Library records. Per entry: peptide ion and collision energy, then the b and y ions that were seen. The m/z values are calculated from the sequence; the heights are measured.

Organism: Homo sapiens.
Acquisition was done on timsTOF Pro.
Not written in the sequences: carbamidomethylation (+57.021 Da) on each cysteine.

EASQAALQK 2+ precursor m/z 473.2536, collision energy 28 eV
275.171	33	y2
388.255	63	y3
416.178	49	b4
459.293	52	y4
530.330	46	y5
558.252	37	b6
658.388	91	y6
745.420	100	y7
816.457	33	y8

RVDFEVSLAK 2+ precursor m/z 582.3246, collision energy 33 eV
331.234	44	y3
371.204	31	b3
517.334	39	y5
518.272	70	b4
647.315	100	b5
746.383	45	b6
793.445	39	y7
833.415	100	b7
908.472	20	y8
946.499	24	b8
1017.536	28	b9

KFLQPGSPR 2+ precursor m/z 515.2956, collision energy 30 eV
272.172	6	y2
276.171	5	b2
359.204	7	y3
389.255	8	b3
416.225	9	y4
513.278	100	y5
517.313	4	b4
614.366	3	b5
641.337	50	y6
671.388	4	b6
754.421	61	y7
758.420	3	b7
855.472	2	b8
901.489	49	y8

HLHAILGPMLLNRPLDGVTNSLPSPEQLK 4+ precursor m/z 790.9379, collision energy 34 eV
399.721	64	y7++
459.246	48	b4
485.768	44	b9++
542.310	32	b10++
572.330	43	b5
614.351	34	y5
685.414	61	b6
701.383	12	y6
733.924	57	b13++
742.436	50	b7
798.436	100	y7
799.425	54	y15++
839.489	32	b8
896.506	42	b16++
925.017	41	b17++
974.551	56	b18++
998.552	24	y9
1025.075	50	b19++
1039.566	20	y19++
1125.612	66	b21++

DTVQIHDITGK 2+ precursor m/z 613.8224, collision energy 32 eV
204.134	76	y2
305.182	49	y3
316.150	39	b3
418.266	58	y4
444.209	74	b4
533.293	44	y5
557.293	12	b5
670.352	100	y6
694.352	32	b6
783.436	100	y7
809.379	50	b7
911.495	25	y8
922.463	40	b8
1010.563	90	y9
1023.511	13	b9
1080.532	12	b10

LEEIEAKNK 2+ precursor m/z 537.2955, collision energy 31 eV
372.177	86	b3
589.330	84	y5
702.414	70	y6
813.435	62	b7
831.457	100	y7
960.500	64	y8

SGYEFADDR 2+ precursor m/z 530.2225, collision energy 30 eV
290.146	28	y2
308.124	22	b3
405.173	11	y3
437.167	27	b4
476.210	54	y4
623.278	100	y5
752.321	45	y6
915.384	18	y7
972.406	19	y8

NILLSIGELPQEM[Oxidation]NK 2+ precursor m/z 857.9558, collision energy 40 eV
228.134	37	b2
341.218	100	b3
408.191	49	y3
454.302	58	b4
537.234	46	y4
541.334	57	b5
654.418	7	b6
711.440	19	b7
762.345	87	y6
840.483	16	b8
875.429	15	y7
953.567	36	b9
1004.472	49	y8
1050.619	16	b10
1061.493	62	y9
1174.577	75	y10
1261.609	46	y11
1374.693	20	y12
1487.777	9	y13

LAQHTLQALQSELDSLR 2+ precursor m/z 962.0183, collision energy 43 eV
551.294	68	b5
792.436	99	b7
819.421	48	y7
863.473	47	b8
947.479	100	y8
1060.563	75	y9
1131.600	52	y10

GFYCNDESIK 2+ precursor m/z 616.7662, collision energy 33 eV
368.160	100	b3
591.298	94	y5
705.341	94	y6
865.372	92	y7
1028.435	95	y8

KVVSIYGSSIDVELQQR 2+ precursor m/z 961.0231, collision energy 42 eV
527.355	50	b5
690.419	62	b6
772.431	100	y6
834.472	44	b8
887.458	62	y7
1174.606	31	y10
1231.628	66	y11